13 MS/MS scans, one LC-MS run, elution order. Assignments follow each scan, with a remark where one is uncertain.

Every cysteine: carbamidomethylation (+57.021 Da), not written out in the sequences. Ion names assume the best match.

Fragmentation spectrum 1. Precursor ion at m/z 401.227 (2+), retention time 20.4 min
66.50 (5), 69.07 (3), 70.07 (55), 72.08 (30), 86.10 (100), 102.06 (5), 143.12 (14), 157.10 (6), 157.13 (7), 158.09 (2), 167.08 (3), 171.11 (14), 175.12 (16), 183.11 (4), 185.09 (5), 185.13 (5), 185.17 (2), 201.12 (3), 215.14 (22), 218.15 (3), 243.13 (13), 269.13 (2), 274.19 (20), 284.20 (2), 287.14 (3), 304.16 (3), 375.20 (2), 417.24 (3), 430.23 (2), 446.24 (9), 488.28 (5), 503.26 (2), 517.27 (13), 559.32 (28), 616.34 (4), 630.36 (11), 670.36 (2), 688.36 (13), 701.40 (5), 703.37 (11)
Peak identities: y1+ +R 175.12, y2+ +E 304.16, y3+ +I 417.24, y4+ +A 488.28, y5+ +A 559.32, y6+ +E 688.36, b2+ +IE 243.13, y1-NH3+ 158.09, y2-NH3+ 287.14, y6-H2O+ 670.36, a2+ 215.14, int. AI-CO 157.13, int. AI 185.13, imm L/I 86.10, imm E 102.06
Matches:
1) IEAAIER	0.60
2) IEAALER	0.35
These differ only by I and L, which have the same mass.
Neutral mass: 800.439 Da
Probable second peptide in the scan: VALAAAER [z=2] - b2+ 171.11, b3+ 284.20, y3+ 375.20, y4+ 446.24, y5+ 517.27, y6+ 630.36, y7+ 701.40

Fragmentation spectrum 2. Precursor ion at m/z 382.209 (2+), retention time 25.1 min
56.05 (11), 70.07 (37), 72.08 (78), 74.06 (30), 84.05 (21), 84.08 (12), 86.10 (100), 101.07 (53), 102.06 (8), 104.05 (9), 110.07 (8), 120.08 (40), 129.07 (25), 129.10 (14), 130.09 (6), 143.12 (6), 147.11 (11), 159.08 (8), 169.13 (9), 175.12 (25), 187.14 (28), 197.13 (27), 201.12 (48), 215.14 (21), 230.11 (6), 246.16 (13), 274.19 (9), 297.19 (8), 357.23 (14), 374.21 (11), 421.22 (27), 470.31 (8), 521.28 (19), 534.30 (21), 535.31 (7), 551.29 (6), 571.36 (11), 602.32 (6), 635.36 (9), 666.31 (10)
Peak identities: y1+ +R 175.12, y2+ +V 274.19, y3+ +M[Oxidation] 421.22, y5+ +TI 635.36, b2+ +GA 129.07, b3+ +T 230.11, y3-CH4SO+ 357.23, y4-CH4SO+ 470.31, y5-CH4SO+ 571.36, a2+ 101.07, int. TI-CO 187.14, int. TI-H2O 197.13, int. TI 215.14, imm V 72.08, imm T 74.06, imm L/I 86.10, imm M 104.05
Matches:
1) GATIM[Oxidation]VR	0.70
Neutral mass: 762.403 Da

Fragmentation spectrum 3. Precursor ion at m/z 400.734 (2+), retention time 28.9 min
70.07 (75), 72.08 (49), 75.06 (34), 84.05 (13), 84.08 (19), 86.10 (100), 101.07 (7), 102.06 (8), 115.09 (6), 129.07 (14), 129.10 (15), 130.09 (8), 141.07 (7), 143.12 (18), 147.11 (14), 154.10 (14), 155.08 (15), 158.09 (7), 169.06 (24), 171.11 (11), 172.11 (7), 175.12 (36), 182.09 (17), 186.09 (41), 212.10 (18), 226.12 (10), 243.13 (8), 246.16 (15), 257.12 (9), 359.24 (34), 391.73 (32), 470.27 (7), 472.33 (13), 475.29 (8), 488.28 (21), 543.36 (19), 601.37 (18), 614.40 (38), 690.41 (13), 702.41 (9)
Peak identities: y1+ +R 175.12, y2+ +A 246.16, y3+ +L 359.24, y4+ +E 488.28, y5+ +L 601.37, y1-NH3+ 158.09, y4-H2O+ 470.27, b2-H2O+ 182.09, a1+ 101.07, a2+ 172.11, parent-H2O++ 391.73, imm E-H2O 84.05, imm L/I 86.10, imm E 102.06
Matches:
1) QALELAR	0.90
Bond coverage: 5 of 6
Neutral mass: 799.453 Da

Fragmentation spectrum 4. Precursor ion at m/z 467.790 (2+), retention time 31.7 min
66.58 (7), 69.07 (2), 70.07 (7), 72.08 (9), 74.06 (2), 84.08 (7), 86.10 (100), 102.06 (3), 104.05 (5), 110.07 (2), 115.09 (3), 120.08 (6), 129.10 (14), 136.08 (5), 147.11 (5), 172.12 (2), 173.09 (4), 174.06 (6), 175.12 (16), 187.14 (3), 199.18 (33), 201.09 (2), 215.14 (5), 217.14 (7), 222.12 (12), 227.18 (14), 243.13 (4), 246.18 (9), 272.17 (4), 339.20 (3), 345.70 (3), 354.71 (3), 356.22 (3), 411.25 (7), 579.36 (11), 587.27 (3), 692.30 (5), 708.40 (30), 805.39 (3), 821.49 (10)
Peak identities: y1+ +R 175.12, y4+ +IYK 579.36, y5+ +E 708.40, y5++ 354.71, y6+ +L 821.49, y6++ 411.25, b2+ +IL 227.18, b3+ +E 356.22, y5-H2O++ 345.70, a2+ 199.18, int. LE-CO 215.14, int. LE 243.13, imm K-NH3 84.08, imm L/I 86.10, imm E 102.06, imm Y 136.08
Matches:
1) ILEIYKR	0.45
Neutral mass: 933.565 Da

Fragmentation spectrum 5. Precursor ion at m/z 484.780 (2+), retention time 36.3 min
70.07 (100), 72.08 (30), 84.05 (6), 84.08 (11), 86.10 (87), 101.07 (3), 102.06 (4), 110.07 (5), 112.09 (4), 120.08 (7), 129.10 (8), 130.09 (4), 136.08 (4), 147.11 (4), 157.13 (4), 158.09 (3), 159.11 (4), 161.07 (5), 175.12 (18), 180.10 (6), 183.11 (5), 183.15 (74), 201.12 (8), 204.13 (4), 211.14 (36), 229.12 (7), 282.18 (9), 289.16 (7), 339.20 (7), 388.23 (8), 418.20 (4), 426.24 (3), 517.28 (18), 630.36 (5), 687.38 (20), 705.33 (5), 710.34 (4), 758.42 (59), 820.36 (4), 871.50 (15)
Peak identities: y1+ +R 175.12, y4+ +AAA 388.23, y5+ +E 517.28, y6+ +I 630.36, y7+ +G 687.38, y8+ +A 758.42, y9+ +L 871.50, b2+ +PL 211.14, b3+ +A 282.18, b4+ +G 339.20, y1-NH3+ 158.09, a2+ 183.15, imm P 70.07, imm E-H2O 84.05, imm L/I 86.10, imm E 102.06, imm R-NH3 112.09
Matches:
1) PLAGIEAAAR	0.90
Bond coverage: 7 of 9
Neutral mass: 967.545 Da

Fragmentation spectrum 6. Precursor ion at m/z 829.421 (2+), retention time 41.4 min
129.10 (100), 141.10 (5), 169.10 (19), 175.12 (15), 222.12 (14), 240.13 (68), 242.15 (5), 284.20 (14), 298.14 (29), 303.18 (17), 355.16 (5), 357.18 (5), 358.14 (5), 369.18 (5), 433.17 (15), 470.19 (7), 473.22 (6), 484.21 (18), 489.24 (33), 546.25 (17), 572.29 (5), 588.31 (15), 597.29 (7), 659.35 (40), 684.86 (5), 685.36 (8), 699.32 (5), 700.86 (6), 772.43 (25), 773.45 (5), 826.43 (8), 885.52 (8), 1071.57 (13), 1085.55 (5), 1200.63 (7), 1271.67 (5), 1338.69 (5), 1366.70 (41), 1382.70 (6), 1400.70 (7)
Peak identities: y1+ +R 175.12, b5+ 484.21, b6+ +L 597.29, b14++ 684.86, b14++ isotope 685.36
Matches:
1) [Gln->pyro-Glu]-QAAETLRTALAMGADR	0.40
Neutral mass: 1656.827 Da

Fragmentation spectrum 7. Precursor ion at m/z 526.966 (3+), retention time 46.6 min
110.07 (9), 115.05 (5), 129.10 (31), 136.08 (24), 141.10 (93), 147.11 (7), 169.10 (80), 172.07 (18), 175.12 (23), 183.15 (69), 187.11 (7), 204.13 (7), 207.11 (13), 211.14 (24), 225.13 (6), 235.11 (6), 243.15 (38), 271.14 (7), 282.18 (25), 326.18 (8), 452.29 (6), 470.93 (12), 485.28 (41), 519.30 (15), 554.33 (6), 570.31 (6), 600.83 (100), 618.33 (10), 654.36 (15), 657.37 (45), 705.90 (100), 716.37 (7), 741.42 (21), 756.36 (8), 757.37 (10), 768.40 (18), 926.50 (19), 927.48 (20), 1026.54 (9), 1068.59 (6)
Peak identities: y1+ +R 175.12, y5+ 485.28, y5++ 243.15, y8+ +PAD 768.40, y10++ +LR 519.30, y11++ +Y 600.83, y12++ +I 657.37, y13++ +P 705.90, y13+++ 470.93, y14++ +A 741.42, b2+ +PA 169.10, y3-NH3+ 326.18, a2+ 141.10, int. PI-CO 183.15, int. PI 211.14, int. API 282.18, imm Y 136.08
Matches:
1) PAPIYLRPADAAPAR	0.90
Bond coverage: 8 of 14
Neutral mass: 1577.876 Da

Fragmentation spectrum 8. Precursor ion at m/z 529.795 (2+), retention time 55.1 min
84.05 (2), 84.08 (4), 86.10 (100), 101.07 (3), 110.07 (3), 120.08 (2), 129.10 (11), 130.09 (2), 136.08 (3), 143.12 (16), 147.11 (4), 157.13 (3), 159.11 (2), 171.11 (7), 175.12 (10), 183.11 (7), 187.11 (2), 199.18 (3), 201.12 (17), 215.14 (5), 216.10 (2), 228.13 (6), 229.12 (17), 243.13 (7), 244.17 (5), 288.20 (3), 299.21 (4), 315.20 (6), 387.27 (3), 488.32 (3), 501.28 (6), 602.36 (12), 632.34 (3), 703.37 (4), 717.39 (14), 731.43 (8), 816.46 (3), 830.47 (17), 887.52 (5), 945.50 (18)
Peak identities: y1+ +R 175.12, y2+ +I 288.20, y3+ +V 387.27, y4+ +T 488.32, y5+ +N 602.36, y6+ +D 717.39, y7+ +L 830.47, y8+ +D 945.50, b2+ +ID 229.12, a2+ 201.12, int. NT 216.10, imm L/I 86.10
Matches:
1) IDLDNTVIR	0.99
Bond coverage: 8 of 8
Neutral mass: 1057.575 Da

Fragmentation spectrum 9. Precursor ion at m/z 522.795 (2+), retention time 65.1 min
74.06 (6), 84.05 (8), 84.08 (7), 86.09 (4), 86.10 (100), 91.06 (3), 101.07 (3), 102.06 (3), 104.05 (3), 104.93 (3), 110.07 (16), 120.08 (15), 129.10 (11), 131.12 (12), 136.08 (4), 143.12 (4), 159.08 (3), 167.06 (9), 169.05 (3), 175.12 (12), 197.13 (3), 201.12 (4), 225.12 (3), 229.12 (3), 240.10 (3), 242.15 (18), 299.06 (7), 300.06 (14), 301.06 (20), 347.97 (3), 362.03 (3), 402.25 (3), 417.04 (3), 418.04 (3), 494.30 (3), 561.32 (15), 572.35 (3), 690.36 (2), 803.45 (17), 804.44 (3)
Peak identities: y1+ +R 175.12, y5+ 561.32, y6+ +E 690.36, y7+ +L 803.45, b2+ +LQ 242.15, b2-NH3+ 225.12, imm E-H2O 84.05, imm L/I 86.10, imm Q 101.07, imm E 102.06, imm F 120.08
Matches:
1) LQLEPFAAR	0.70
Neutral mass: 1043.575 Da

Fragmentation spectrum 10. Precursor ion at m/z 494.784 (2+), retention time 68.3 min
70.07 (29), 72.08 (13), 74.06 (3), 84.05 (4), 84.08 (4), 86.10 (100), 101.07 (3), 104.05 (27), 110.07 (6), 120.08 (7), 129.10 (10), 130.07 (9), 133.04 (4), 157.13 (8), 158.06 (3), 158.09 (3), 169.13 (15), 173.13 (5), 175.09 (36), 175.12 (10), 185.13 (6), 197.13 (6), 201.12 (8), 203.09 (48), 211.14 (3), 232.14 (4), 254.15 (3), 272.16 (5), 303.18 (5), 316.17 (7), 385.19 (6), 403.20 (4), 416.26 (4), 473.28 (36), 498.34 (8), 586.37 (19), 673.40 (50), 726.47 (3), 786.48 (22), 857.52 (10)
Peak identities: y1+ +R 175.12, y2+ +G 232.14, y3+ +A 303.18, y4+ +L 416.26, y5+ +G 473.28, y6+ +L 586.37, y7+ +S 673.40, y8+ +I 786.48, y9+ +A 857.52, b2+ +MA 203.09, b3+ +I 316.17, b4+ +S 403.20, y1-NH3+ 158.09, b4-H2O+ 385.19, a2+ 175.09, int. AI-CO 157.13, int. IS-CO 173.13, int. AI 185.13, int. IS 201.12, int. AIS-H2O 254.15, int. AIS 272.16, imm L/I 86.10, imm M 104.05
Matches:
1) MAISLGLAGR	0.90
Bond coverage: 9 of 9
Neutral mass: 987.553 Da

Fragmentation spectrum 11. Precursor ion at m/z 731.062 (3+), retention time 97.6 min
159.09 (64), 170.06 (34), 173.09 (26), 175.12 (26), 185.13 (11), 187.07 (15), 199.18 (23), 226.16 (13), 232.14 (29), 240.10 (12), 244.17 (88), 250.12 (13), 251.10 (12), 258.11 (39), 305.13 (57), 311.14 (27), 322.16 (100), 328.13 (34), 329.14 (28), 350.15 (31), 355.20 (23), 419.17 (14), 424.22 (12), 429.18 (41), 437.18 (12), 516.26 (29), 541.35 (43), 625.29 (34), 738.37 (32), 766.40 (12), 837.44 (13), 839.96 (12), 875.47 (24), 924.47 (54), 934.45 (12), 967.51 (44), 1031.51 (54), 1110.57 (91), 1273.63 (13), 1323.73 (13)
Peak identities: y2+ +PK 244.17, y12+ 1323.73, y15++ +FAH 839.96, y16++ +A 875.47, b2+ +EG 187.07, b3+ +A 258.11, b4+ +A 329.14, y2-H2O+ 226.16, y3-H2O+ 355.20, b3-H2O+ 240.10, b4-H2O+ 311.14, b5-H2O+ 424.22
Matches:
1) EGAAIAFAHGLNVHFGLIEPK	0.90
Bond coverage: 7 of 20
Neutral mass: 2190.164 Da

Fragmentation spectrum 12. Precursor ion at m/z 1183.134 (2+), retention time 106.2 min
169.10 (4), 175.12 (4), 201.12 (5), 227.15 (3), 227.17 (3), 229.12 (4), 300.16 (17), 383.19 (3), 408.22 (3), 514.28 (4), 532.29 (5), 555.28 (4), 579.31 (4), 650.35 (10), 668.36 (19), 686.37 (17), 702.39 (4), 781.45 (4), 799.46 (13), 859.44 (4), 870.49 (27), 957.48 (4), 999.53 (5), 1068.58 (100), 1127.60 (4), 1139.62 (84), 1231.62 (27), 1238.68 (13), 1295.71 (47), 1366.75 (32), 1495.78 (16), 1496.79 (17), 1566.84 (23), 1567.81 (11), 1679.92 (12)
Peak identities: y1+ +R 175.12, y5+ 532.29, y7+ +GI 702.39, y11+ 1068.58, y12+ +A 1139.62, y13+ +V 1238.68, y14+ +G 1295.71, y15+ +A 1366.75, y17+ +AE 1566.84, y18+ +L 1679.92, b2+ +DI 229.12, b3+ +A 300.16, b5+ +IT 514.28, b7+ +TA 686.37, b8+ +L 799.46, b9+ +A 870.49, b10+ +E 999.53, b12+ +AG 1127.60, b16+ 1495.78, b7-H2O+ 668.36, b8-H2O+ 781.45, a2+ 201.12, int. AP 169.10, b16+ isotope 1496.79
Matches:
1) DIAITTALAEAGVAPTPAGIAQSAR	0.90
Bond coverage: 15 of 24
Neutral mass: 2364.253 Da

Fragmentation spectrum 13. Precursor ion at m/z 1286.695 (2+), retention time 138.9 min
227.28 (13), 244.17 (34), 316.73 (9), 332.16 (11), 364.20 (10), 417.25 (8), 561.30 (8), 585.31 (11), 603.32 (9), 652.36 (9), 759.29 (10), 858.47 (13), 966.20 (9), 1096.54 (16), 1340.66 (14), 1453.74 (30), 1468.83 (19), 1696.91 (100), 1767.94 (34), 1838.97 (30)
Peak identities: y2+ +PK 244.17, y13+ 1468.83, y15+ +PM 1696.91, y16+ +A 1767.94, y17+ +A 1838.97, b3-H2O+ 332.16, b6-H2O+ 603.32, b9-H2O+ 858.47
Matches:
1) FTTLTGIAAPMPLVNIDTDMIIPK	0.60
Neutral mass: 2571.375 Da

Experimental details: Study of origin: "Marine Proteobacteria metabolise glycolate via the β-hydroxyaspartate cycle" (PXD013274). The biological material was derived from Paracoccus denitrificans PD1222. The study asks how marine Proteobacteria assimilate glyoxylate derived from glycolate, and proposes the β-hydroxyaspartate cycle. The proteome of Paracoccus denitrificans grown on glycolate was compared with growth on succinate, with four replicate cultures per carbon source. Conditions of this sample: strain: PD1222; material: cells; time: mid-exponential phase; extract: SDS lysate, tryptic peptides (SP3). Proteolysis was carried out with trypsin. For these measurements the instrument was Q Exactive.